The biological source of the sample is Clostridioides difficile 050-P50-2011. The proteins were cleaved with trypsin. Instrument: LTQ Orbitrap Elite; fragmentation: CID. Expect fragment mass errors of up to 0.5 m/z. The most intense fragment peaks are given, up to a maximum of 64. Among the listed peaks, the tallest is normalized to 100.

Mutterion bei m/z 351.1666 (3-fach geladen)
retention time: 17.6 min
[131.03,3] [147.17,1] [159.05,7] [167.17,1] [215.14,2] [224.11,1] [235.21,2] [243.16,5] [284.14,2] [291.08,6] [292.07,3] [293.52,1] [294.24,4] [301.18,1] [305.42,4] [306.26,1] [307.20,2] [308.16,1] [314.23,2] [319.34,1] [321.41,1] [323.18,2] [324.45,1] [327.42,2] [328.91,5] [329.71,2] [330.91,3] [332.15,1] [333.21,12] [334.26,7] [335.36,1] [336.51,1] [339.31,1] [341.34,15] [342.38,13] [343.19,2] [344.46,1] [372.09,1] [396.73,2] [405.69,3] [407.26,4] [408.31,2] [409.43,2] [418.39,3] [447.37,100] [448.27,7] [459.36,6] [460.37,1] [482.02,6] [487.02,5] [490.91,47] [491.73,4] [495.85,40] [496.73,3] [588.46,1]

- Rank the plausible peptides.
  1. ASGEYHPYK (fairly high)

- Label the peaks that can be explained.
  159.05: b2, 323.18: b6(2+), 407.26: y3, 447.37: y7(2+), 490.91: y8(2+)

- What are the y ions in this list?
  y3, y7 and y8.

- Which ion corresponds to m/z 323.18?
  The ion b6(2+) gives the peak at m/z 323.18; it corresponds to the first 6 residues (ASGEYH), charge 2+.

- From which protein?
  Calcium-binding adhesion protein (SAMEA1402399_00753, A0AB74Q8X4), residues 936 to 944 (not unique: other genes encoding it, 6).

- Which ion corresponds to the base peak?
  The ion at m/z 447.37 is y7(2+), corresponding to the last 7 residues (GEYHPYK), charge 2+.